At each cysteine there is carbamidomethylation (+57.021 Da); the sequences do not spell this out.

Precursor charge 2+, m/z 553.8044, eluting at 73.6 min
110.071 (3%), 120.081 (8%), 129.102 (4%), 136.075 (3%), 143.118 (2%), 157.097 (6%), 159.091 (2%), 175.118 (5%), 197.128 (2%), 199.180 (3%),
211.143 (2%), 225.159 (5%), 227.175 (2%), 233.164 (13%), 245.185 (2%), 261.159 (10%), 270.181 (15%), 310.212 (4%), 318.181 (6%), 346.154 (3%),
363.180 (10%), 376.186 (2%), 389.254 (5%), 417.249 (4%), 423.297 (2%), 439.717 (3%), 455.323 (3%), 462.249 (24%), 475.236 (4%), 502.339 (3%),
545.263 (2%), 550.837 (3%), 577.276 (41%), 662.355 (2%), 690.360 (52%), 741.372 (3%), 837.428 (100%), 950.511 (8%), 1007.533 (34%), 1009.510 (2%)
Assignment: VGIFLDVGMR, probability 99%
Modified residues: none; Elemental formula: C50H83N13O13S; Precursor mass error: -1.0 ppm; Cleavages seen: 8 of 9; Residues the ladder does not order: G8-M9
Fragment matches: y1 +R = 175.118, y3 +GM = 363.180, y4 +V = 462.249, y5 +D = 577.276, y6 +L = 690.360, y7 +F = 837.428, y8 +I = 950.511, y9 +G = 1007.533, b2 +VG = 157.097, b3 +I = 270.181, b4 +F = 417.249, y3-NH3 = 346.154, a2 = 129.102, a4 = 389.254, int(IF-CO) = 233.164, int(IF) = 261.159, int(GIF) = 318.181, int(FLD) = 376.186, immonium F = 120.081

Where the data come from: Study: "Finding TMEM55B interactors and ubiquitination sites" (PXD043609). Sample: Homo sapiens. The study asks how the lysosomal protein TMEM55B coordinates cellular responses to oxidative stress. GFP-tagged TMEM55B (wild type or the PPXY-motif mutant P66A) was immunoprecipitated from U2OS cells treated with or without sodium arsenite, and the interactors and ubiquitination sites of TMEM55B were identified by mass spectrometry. Sample conditions: strain: U2OS; material: cells; genotype: overexpression of TMEM55B-GFP; extract: GFP immunoprecipitation, gel bands. The digesting enzyme was trypsin. Tandem mass spectra were obtained on Orbitrap Fusion Lumos by means of HCD fragmentation.